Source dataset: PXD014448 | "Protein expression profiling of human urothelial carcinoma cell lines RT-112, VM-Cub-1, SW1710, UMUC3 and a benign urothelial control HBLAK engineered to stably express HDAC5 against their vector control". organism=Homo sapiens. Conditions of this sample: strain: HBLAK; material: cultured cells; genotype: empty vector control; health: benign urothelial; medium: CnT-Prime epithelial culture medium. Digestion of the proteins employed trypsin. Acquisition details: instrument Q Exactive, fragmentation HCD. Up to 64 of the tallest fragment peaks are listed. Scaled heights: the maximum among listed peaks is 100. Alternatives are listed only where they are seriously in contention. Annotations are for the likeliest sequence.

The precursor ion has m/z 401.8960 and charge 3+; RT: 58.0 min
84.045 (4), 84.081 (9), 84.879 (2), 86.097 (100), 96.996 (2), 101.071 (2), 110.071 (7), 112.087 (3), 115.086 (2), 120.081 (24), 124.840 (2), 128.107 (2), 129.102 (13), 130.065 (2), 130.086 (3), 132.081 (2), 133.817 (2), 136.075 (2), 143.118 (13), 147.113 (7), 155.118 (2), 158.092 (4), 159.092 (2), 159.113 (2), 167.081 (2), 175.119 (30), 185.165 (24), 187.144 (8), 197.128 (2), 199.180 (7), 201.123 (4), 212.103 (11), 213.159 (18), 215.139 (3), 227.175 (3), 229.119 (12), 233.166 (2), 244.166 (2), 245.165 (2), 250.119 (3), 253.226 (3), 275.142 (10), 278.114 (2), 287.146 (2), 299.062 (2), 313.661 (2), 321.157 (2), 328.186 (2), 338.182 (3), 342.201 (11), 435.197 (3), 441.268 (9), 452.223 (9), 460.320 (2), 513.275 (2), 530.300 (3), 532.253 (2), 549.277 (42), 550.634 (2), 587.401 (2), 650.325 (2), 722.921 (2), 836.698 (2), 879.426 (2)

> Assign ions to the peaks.
86.097 -> imm L/I, 112.087 -> imm R-NH3, 136.075 -> imm Y, 158.092 -> y(1)-NH3, 175.119 -> y(1), 185.165 -> a(2), 187.144 -> int(LT-CO), 197.128 -> int(LT-H2O), 199.180 -> int(IL-CO), 201.123 -> int(LD-CO), 212.103 -> int(PN), 213.159 -> b(2), 215.139 -> int(LT), 227.175 -> int(IL), 229.119 -> int(LD), 250.119 -> int(NY-CO), 275.142 -> y(4)++, 278.114 -> int(NY), 321.157 -> y(2)-NH3, 338.182 -> y(2), 342.201 -> int(ILD), 435.197 -> y(3)-NH3, 441.268 -> b(4), 452.223 -> y(3), 532.253 -> y(4)-NH3, 549.277 -> y(4), 650.325 -> y(5)

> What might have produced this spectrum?
VILDLTPNYR - very high

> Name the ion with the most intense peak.
m/z 86.097, ion imm L/I, the immonium ion of leucine or isoleucine.

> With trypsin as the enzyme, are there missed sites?
No.